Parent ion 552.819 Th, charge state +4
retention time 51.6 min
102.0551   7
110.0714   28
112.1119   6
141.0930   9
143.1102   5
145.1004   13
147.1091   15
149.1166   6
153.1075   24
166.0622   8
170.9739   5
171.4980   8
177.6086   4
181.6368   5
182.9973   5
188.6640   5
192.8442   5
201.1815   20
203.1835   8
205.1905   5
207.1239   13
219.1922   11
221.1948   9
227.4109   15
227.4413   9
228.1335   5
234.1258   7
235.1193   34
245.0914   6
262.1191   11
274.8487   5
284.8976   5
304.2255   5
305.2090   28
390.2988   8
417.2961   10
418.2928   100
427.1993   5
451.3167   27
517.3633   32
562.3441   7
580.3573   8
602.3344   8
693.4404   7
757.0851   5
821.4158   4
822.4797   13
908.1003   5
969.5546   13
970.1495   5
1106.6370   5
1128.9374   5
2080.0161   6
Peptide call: [+304.2054]-IVLNFNPHFEIEK[+304.2054]
Probability: 99%
PTMs: an iTRAQ 8-plex tag on the N-terminus and an iTRAQ 8-plex tag on K13 | Formula: C90[13C]14H162N24[15N]2O26 | Matched intensity: 46% | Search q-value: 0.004 | From protein: Neuropilin (NRP2, A0A452ETG0) | Position in protein: 68-80
Explained peaks: imm. E = 102.06 | imm. H = 110.07 | whole tag = 305.21 | a1 = 390.30 | b1 = 418.29 | y1 = 451.32 | b2 = 517.36 | y2-H2O = 562.34 | y2 = 580.36 | y7++ = 602.33 | y3 = 693.44 | y4 = 822.48 | y5 = 969.55

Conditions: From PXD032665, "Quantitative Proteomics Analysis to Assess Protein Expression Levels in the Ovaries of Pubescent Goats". The sample comes from Capra hircus. Conditions of this sample: strain: Anhui white goat; material: ovary; itraq mix: prepubertal and pubertal ovaries. Proteolysis: trypsin. Acquired on Q Exactive HF.